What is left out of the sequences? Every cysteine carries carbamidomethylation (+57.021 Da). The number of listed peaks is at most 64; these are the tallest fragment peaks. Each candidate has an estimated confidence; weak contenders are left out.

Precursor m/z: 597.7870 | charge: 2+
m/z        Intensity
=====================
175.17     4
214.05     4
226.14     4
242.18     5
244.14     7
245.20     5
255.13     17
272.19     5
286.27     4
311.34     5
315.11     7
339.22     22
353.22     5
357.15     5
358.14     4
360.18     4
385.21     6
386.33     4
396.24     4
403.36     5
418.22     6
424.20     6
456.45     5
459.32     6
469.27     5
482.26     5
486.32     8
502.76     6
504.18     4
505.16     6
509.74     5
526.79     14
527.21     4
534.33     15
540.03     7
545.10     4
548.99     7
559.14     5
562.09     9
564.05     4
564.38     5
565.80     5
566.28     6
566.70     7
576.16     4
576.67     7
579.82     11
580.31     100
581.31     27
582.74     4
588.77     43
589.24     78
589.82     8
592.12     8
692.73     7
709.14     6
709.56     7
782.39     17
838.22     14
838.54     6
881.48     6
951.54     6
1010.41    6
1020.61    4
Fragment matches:
- 175.17: y1
- 418.22: y3
- 581.31: y4
- 838.22: y6
- 951.54: y7
- 526.79: y8++
- 244.14: b3
- 486.32: b5
- 1020.61: b9
- 286.27: y2-H2O
- 564.38: y4-NH3
- 226.14: b3-H2O
- 339.22: b4-H2O
- 589.24: precursor-H2O++
Best candidate: AATLEQYNER - 0.99
Modified residues: none | Elemental formula: C50H79N15O19 | Monoisotopic mass: 1193.5677 Da | Precursor error: -6.9 ppm | Intensity explained: 31% | Precursor neutral mass: 1193.559 Da | Order taken from the database: N8-E9

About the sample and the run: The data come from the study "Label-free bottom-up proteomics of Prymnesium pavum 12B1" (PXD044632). The sample was taken from Prymnesium parvum. Digestion was done with trypsin. The spectra come from Orbitrap Fusion, and fragmentation was by CID. Low-resolution MS/MS; allow 0.5 m/z on fragment masses.